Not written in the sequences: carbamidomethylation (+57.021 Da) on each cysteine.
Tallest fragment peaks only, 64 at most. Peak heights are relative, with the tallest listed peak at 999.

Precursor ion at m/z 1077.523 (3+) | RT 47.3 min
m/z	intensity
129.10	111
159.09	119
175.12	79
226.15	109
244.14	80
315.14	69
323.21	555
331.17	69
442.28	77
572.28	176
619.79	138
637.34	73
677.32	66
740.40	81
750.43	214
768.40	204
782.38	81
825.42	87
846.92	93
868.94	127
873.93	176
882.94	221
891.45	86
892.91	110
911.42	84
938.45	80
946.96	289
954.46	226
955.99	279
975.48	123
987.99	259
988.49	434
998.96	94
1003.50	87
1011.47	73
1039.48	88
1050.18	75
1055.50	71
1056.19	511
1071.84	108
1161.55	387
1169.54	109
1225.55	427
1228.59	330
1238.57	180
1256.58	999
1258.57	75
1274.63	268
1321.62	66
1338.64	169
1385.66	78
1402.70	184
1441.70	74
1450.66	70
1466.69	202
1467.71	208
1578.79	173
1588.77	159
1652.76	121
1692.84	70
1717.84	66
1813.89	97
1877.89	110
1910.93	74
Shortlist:
1) SRSPGSPVGEGTGSPPKWQIGEQEFEALM(ox)R, high, 99%
Modified residues: oxidation on M29; Elemental formula: C139H216N40O47S; Intensity explained: 86%; Taxon: Homo sapiens; Measured neutral mass: 3229.547 Da; Stretches of unproven order: S1-R2, P4-S6, P7-V8, T12-G13, P16-K17, G21-E22, F25-M29
Identified fragments: y1 = 175.12, y6 = 782.38, y7 = 911.42, y8 = 1039.48, y10 = 1225.55, y11 = 1338.64, y12 = 1466.69, y13 = 1652.76, y15 = 1877.89, y16++ = 987.99, b2 = 244.14, b3 = 331.17, b6 = 572.28, b8 = 768.40, b9 = 825.42, b10 = 954.46, b11 = 1011.47, b13 = 1169.54, b14 = 1256.58, b15++ = 677.32, b17 = 1578.79, b18++ = 882.94, b19++ = 946.96, b20++ = 1003.50, y4-CH4SO = 442.28, y8-CH4SO = 975.48, y10-CH4SO = 1161.55, y11-CH4SO = 1274.63, y11-NH3 = 1321.62, y12-CH4SO = 1402.70, y13-CH4SO = 1588.77, y16-CH4SO++ = 955.99, y27-H2O++ = 1441.70, b14-H2O = 1238.57, b14-H2O++ = 619.79, b18-H2O++ = 873.93, b19-NH3++ = 938.45, a8 = 740.40, a14 = 1228.59, precursor-CH4SO+++ = 1056.19, precursor-NH3+++ = 1071.84, PK internal = 226.15, WQ internal = 315.14, PPK internal = 323.21, PPKWQ internal = 637.34, PPKWQI internal = 750.43, immonium W = 159.09, y16++ isotope = 988.49

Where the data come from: Taxon: Homo sapiens. Recorded for this sample: clinical group: histologically normal; time: fetal; material: testis; extract: basic reversed-phase peptide fractionation; method: basic reversed-phase fractionation, LTQ Orbitrap Elite; fraction: 10. Digested with trypsin. Precursors were fragmented using HCD.